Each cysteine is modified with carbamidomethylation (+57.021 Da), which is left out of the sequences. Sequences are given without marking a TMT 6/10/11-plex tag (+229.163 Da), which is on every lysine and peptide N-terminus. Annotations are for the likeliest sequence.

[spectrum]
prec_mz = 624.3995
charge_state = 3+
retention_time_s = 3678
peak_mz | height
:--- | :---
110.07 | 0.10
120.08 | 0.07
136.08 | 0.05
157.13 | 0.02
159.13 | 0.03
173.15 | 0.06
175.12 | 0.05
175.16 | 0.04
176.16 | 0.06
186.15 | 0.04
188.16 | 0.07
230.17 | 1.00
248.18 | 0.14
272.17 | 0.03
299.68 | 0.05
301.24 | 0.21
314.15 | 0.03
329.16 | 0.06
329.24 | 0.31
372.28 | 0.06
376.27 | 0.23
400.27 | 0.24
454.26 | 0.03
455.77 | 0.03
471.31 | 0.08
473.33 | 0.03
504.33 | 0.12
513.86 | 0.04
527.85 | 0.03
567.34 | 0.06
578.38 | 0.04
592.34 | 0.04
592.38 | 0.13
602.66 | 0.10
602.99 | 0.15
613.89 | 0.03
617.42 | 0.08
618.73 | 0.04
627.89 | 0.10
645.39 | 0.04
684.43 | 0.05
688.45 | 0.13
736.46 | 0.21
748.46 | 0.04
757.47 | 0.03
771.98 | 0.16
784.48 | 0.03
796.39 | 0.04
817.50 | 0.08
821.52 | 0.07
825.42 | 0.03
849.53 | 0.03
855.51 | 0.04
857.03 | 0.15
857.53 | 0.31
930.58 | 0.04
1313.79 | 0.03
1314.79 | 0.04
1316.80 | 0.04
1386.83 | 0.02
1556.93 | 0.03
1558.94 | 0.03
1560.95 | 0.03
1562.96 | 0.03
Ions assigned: 230.17 intact tag, 301.24 a1, 329.24 b1, 372.28 a2, 376.27 y1, 400.27 b2, 471.31 b5++, 504.33 y2, 527.85 b6++, 617.42 y3, 618.73 precursor-NH3+++, 627.89 b8++, 684.43 b9++, 688.45 y4, 736.46 y9++, 748.46 b10++, 771.98 y10++, 784.48 PSKLE internal, 817.50 y5, 855.51 PSKLEA internal, 930.58 y6
Ranked matches:
1. VAPSKLEALQK 99%
Elemental formula: C77[13C]12H154N17[15N]3O22 | Calculated monoisotopic mass: 1870.1860 Da | Error: -5.0 ppm | Share of listed intensity explained: 56% | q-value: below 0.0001 | Source protein: Negative elongation factor B (Nelfb, Q8C4Y3) | Protein positions: 515-525 | Species: Mus musculus | Observed mass: 1870.177 Da | Residues whose order the peaks leave open: P3-K5

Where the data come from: Source organism: Mus musculus. Recorded for this sample: material: CD4+ T cell blasts; extract: streptavidin affinity purification; mixed: p110δ-AviTag vs control pull-down, unstimulated vs TCR-stimulated. The protein sample was treated with trypsin for digestion. Acquisition details: instrument Q Exactive Plus, fragmentation HCD.